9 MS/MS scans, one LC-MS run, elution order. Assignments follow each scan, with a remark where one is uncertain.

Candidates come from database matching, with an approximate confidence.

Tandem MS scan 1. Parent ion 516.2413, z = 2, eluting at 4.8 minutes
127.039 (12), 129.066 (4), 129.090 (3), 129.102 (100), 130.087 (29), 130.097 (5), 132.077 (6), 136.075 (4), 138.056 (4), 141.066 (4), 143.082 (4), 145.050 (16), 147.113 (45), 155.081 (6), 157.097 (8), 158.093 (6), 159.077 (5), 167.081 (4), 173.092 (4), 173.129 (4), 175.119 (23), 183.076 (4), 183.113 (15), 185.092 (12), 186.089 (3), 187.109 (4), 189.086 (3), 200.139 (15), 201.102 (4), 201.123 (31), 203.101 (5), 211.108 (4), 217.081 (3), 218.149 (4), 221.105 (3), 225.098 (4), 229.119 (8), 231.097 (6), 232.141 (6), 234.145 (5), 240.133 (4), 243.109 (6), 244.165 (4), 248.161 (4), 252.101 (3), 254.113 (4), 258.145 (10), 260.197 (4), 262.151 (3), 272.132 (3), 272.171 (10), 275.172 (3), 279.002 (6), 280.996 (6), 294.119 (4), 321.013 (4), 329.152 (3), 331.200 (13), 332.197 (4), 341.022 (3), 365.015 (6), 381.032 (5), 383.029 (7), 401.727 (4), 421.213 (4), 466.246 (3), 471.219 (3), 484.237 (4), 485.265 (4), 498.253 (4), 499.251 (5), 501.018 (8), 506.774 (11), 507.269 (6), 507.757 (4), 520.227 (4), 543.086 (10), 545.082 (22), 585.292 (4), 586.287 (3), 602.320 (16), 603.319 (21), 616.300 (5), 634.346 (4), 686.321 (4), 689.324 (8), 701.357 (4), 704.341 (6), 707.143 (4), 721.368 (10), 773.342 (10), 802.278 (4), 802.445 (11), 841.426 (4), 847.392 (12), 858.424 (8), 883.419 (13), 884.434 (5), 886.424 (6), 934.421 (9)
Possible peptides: unknown

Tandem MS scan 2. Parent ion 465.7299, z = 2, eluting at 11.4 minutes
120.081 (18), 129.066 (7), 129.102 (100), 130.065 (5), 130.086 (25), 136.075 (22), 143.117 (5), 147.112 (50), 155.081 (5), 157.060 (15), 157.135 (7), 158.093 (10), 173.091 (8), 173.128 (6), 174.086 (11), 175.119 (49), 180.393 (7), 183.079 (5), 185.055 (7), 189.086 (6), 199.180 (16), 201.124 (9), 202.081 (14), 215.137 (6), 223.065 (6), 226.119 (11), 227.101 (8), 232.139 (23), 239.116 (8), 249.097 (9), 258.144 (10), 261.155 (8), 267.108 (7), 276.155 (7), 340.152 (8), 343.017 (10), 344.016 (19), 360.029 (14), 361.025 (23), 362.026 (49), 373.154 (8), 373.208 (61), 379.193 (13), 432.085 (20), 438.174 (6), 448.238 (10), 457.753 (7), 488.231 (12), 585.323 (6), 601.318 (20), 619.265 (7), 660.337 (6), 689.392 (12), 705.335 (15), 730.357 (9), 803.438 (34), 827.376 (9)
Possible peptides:
1. KEGGGEPEK	possible, 50%
2. another sequence or form	possible, 50%
Marked peaks: 129.102 y1-H2O, 130.086 y1-NH3, 147.112 y1, 258.144 b2, 276.155 y2, 373.208 y3

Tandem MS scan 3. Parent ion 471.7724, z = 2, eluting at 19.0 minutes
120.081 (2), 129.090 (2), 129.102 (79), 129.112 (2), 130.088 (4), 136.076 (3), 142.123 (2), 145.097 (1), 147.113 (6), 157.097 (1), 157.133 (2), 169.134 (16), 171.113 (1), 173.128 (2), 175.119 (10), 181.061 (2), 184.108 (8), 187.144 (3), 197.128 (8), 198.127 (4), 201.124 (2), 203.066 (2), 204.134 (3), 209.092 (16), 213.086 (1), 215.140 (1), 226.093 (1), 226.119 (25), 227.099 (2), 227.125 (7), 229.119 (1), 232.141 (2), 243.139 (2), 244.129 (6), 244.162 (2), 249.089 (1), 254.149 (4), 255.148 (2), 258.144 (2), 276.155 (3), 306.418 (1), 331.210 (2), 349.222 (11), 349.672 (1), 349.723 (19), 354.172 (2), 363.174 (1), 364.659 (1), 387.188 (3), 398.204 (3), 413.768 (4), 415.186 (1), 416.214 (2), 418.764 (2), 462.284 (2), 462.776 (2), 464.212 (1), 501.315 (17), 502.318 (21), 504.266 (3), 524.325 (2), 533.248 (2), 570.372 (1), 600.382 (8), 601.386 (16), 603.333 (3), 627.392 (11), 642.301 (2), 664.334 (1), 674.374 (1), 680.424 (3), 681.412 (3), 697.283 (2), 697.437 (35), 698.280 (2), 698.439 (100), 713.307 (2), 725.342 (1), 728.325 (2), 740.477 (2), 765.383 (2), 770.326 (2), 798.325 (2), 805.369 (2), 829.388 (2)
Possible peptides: no reliable match

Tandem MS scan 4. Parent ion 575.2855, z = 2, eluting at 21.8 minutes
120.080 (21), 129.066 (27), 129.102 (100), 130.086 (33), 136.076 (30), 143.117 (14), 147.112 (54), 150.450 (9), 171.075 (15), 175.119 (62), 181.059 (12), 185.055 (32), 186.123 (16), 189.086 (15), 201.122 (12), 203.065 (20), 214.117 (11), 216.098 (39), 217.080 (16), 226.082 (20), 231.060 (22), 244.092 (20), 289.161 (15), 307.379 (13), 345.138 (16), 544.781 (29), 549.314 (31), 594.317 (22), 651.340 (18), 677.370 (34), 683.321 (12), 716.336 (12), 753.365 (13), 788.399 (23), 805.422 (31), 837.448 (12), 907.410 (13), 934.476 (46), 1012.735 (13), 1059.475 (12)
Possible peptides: unidentified

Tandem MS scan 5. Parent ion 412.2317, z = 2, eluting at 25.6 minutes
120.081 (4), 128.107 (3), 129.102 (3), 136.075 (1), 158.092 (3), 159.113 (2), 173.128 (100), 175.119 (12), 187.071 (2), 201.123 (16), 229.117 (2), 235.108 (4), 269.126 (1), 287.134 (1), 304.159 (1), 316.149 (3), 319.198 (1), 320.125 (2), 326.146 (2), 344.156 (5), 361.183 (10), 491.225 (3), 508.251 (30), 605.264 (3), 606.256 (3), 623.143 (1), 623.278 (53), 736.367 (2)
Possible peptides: unknown

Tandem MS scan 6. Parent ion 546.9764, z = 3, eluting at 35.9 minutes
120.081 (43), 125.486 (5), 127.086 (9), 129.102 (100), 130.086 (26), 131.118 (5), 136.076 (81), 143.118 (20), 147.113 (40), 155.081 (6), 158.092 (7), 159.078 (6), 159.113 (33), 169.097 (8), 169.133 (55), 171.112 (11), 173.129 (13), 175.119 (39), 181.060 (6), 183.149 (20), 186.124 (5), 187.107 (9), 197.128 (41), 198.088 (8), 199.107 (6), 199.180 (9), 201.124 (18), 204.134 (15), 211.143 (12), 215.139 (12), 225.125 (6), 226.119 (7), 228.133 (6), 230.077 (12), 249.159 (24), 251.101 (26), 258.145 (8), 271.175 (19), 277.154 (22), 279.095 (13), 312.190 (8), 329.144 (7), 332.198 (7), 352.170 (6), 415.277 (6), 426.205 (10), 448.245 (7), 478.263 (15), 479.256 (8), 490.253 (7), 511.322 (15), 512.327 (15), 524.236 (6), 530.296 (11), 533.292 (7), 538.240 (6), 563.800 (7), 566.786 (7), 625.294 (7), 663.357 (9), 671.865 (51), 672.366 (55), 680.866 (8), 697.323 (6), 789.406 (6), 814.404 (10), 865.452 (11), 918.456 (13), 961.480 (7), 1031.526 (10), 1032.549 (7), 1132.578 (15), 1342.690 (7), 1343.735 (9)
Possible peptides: no reliable match

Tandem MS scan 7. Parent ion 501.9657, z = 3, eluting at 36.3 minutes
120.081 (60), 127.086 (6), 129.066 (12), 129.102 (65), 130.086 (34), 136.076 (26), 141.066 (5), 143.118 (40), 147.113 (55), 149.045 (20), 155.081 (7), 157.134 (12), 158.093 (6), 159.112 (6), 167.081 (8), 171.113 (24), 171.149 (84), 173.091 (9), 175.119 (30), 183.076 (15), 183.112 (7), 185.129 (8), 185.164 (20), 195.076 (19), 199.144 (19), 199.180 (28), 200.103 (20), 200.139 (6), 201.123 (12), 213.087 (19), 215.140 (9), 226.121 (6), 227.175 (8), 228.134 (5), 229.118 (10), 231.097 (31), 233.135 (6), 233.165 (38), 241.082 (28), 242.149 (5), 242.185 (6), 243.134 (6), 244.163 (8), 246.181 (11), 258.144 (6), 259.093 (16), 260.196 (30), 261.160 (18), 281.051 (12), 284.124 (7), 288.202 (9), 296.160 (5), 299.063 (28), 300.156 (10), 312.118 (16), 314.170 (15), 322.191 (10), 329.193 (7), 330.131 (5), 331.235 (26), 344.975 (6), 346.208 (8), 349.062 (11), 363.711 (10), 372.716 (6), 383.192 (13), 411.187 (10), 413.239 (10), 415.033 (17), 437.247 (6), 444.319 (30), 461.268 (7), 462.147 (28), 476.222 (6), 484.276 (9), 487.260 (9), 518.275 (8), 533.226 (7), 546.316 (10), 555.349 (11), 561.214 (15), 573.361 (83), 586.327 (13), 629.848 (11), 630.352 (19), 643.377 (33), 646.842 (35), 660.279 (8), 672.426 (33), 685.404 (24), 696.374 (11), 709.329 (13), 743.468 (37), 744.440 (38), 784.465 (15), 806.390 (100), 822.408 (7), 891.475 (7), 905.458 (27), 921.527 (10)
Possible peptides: unknown

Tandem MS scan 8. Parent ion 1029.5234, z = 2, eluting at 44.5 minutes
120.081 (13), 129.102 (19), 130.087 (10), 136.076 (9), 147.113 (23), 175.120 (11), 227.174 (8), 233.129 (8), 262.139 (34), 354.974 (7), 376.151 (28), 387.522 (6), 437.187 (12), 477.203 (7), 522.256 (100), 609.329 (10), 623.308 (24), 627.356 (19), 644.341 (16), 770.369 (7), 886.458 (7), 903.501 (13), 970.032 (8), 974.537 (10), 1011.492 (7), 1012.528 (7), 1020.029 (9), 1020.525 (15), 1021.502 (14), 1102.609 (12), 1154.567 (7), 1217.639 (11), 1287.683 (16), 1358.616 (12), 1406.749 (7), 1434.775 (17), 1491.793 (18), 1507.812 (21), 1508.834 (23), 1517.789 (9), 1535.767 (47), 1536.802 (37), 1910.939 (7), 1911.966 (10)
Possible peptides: not identified

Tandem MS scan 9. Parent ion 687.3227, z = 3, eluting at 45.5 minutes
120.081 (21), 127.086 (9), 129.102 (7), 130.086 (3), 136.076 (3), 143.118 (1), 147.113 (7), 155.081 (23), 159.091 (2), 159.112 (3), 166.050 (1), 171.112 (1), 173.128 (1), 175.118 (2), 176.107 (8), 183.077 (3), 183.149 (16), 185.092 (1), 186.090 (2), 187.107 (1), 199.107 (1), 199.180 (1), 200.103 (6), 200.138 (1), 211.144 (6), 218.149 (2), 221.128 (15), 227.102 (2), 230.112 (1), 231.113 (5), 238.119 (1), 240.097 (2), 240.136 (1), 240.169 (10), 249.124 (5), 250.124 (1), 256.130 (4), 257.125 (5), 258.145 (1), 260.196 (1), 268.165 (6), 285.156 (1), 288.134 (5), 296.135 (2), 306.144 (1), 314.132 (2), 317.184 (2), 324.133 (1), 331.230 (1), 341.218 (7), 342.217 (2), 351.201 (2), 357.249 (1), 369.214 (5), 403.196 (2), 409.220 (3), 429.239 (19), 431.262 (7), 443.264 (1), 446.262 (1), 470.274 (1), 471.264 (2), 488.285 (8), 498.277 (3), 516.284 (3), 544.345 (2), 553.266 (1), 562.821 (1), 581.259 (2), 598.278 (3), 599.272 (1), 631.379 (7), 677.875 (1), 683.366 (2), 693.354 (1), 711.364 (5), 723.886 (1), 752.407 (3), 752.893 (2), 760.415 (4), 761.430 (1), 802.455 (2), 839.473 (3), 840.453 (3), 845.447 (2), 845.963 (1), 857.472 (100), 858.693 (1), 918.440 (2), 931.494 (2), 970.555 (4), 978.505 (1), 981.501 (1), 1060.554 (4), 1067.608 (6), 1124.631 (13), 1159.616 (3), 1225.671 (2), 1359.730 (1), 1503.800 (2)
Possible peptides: no reliable match
Part of the spectrum fits: AQGLSVGSSLVEEDKLDLAK, 3+, precursor 687.03. Ions: 147.113 y1, 200.103 b2, 218.149 y2, 257.125 b3, 446.262 y4, 1060.554 y9, 1159.616 y10, 1359.730 y12, 1503.800 y14

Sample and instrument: The biological material was derived from Arabidopsis thaliana. The study examines how Rubisco large subunit (RbcL) in Arabidopsis is processed at its N-terminus by chloroplast aminopeptidases (MetAP1C, AMPP2) and the acetyltransferase GNAT7. It asks how disrupting this pathway affects Rubisco assembly, stimulation and stability. This dataset is a quantitative proteome analysis related to AMPP2. The digesting enzyme was trypsin. Instrument: Orbitrap Exploris 480; fragmentation: HCD.